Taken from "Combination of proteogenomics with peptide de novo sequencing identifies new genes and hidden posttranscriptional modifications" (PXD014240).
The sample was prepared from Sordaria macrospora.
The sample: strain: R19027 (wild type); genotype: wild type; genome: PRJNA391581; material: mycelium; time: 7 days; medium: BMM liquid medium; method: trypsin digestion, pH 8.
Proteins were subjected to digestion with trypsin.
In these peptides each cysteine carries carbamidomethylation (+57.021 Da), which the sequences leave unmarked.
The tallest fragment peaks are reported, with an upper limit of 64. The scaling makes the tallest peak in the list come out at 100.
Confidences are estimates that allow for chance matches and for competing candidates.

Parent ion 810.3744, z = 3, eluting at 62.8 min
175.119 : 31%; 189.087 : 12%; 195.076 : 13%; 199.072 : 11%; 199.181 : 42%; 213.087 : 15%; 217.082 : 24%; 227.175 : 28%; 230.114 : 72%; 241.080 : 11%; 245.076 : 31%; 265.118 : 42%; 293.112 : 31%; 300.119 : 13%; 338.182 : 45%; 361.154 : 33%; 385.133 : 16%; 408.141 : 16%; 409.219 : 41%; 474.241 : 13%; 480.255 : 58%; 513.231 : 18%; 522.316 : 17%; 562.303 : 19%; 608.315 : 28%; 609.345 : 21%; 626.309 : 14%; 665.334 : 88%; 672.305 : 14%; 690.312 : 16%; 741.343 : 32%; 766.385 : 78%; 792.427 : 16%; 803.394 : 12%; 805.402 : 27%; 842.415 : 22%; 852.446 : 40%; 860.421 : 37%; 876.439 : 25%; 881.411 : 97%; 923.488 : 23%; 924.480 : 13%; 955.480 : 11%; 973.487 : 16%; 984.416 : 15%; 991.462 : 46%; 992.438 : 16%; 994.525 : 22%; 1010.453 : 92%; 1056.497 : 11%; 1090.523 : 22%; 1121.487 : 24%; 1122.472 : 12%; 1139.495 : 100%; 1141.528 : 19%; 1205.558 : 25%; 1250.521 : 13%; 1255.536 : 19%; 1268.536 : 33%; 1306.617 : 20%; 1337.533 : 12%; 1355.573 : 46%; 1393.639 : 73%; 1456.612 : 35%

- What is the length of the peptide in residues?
  Residues: 22.

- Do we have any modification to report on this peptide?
  Nope.

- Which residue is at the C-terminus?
  Arginine [R].

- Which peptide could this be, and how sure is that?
  * TQMLSELGLTSEEEDTGQAAYR	high, 99%

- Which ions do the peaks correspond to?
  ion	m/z
y1	175.119
y2	338.182
y3	409.219
y4	480.255
y5	608.315
y6	665.334
y7	766.385
y8	881.411
y9	1010.453
y10	1139.495
y11	1268.536
y12	1355.573
y13	1456.612
b2	230.114
b3	361.154
b4	474.241
b6	690.312
b7	803.394
b8	860.421
y9-H2O	992.438
y10-H2O	1121.487
y10-NH3	1122.472
y11-H2O	1250.521
b2-NH3	213.087
b6-H2O	672.305
b8-H2O	842.415
internal TS	189.087
internal SE-H2O	199.072
internal SE	217.082
internal ED	245.076
Probably co-isolated: ILSTDVDAGWTWQK, charge 2, m/z 810.41; its peaks: b2 227.175, y6 805.402, y7 876.439, y8 991.462, y10 1205.558, y12 1393.639